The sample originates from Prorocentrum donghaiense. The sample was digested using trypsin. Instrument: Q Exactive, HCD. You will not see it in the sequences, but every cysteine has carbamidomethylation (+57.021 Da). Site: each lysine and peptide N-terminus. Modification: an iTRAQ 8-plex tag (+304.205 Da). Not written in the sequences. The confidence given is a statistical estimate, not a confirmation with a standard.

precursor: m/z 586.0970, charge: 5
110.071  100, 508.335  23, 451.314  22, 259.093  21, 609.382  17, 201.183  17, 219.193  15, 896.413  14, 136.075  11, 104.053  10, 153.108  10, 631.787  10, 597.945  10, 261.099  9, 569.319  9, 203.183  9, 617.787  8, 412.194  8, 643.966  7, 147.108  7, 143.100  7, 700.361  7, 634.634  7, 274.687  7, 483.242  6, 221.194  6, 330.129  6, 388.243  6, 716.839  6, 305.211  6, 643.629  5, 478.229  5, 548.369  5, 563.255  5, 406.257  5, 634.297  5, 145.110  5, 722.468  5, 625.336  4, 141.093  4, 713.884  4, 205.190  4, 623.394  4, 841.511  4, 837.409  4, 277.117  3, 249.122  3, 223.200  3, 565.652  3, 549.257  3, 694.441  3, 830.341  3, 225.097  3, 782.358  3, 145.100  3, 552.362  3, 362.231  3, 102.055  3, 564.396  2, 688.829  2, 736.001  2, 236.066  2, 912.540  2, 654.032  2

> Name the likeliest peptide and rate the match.
TYMHQCHLGMLDHFEITGK
Estimated confidence: 99%

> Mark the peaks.
110.07	imm H
508.34	y2
451.31	y1
609.38	y3
896.41	b12^2+
136.08	imm Y
104.05	imm M
631.79	b7^2+
597.95	b12^3+
569.32	b2
643.97	b13^3+ isotope
700.36	b3
483.24	b5^2+
716.84	b9^2+
305.21	tag ion
643.63	b13^3+
478.23	b9^3+
563.26	b6^2+
406.26	b1
722.47	y4
837.41	b4
277.12	internal-FE
249.12	internal-FE-CO
782.36	b10^2+
102.06	imm E

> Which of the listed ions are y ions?
y1, y2, y3 and y4.

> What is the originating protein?
Phosphoglycerate dehydrogenase (PCOR1329_LOCUS62763, A0ABN9VZZ8, Prorocentrum cordatum), residues 150 to 168.